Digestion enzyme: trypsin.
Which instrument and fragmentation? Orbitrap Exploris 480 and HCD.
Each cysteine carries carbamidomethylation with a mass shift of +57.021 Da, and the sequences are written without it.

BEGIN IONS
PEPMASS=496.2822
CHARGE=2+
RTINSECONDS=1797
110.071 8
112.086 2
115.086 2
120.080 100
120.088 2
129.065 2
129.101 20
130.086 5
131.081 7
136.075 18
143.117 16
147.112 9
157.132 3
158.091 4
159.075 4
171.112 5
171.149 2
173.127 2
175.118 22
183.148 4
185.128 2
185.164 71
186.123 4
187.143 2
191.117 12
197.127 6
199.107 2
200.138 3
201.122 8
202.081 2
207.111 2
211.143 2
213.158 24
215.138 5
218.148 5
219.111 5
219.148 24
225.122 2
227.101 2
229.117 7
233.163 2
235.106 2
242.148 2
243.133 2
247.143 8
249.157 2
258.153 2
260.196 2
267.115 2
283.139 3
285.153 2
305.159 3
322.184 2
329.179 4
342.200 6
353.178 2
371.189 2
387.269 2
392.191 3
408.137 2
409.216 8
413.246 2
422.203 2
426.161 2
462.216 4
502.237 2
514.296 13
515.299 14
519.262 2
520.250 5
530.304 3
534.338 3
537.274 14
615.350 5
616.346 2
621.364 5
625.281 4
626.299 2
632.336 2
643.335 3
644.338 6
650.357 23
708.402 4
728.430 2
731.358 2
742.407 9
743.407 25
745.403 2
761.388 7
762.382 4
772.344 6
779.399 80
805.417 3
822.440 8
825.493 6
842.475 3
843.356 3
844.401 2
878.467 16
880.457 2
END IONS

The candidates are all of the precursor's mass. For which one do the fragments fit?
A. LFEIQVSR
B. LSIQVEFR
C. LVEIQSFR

C, i.e. LVEIQSFR. Matched b and y ions by option: 2 for A, 4 for B and 9 for C.

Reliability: very high
Fragment assignments: {"y1": 175.118, "y2": 322.184, "y3": 409.216, "y4": 537.274, "y5": 650.357, "y6": 779.399, "y7": 878.467, "b2": 213.158, "b3": 342.200, "y1-NH3": 158.091, "y2-NH3": 305.159, "y3-NH3": 392.191, "y4-H2O": 519.262, "y4-NH3": 520.250, "y6-H2O": 761.388, "a2": 185.164, "int VE-CO": 201.122, "int SF-CO": 207.111, "int EI-CO": 215.138, "int EI-H2O": 225.122, "int VE": 229.117, "int SF": 235.106, "int IQ": 242.148, "int EI": 243.133, "int IQS": 329.179, "int EIQ-H2O": 353.178, "int EIQ": 371.189, "Imm-R-NH3": 112.086, "Imm-F": 120.080}